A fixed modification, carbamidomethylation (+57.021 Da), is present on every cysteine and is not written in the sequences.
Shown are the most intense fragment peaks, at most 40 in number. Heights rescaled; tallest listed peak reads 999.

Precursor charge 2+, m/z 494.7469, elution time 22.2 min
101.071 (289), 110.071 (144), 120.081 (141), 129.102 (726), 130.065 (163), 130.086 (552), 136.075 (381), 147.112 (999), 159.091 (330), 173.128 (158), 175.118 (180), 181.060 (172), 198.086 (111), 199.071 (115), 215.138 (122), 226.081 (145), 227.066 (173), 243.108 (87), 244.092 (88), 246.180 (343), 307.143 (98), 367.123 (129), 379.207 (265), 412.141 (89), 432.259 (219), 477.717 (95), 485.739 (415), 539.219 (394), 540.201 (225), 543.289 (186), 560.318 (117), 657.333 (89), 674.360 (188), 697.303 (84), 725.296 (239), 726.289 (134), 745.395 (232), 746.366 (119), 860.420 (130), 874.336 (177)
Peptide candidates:
#1 QDANQWVK, 99%
Modifications: none | Chemical formula: C43H65N13O14 | Monoisotopic mass: 987.4774 Da | Error: +1.9 ppm | Cleavages seen: 7 of 7 | Residues whose order the peaks leave open: none
Labelled peaks: 147.112 is y(1); 129.102 is y(1)-H2O; 130.086 is y(1)-NH3; 485.739 is parent-H2O++; 539.219 is b(5)-H2O; 246.180 is y(2); 159.091 is imm W; 101.071 is a(1); 725.296 is b(6)-H2O; 745.395 is y(6); 540.201 is b(5)-NH3; 432.259 is y(3); 674.360 is y(5); 543.289 is y(4)-NH3; 227.066 is b(2)-NH3; 226.081 is b(2)-H2O; 860.420 is y(7); 560.318 is y(4); 412.141 is b(4)-NH3; 657.333 is y(5)-NH3; 244.092 is b(2); 243.108 is int(NQ)

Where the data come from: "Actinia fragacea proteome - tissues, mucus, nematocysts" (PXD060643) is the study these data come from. The sample material stems from Actinia fragacea. Conditions of this sample: material: nematocysts; extract: SDT buffer protein extract, trypsin digest. Protease used: trypsin. The data come from Q Exactive HF.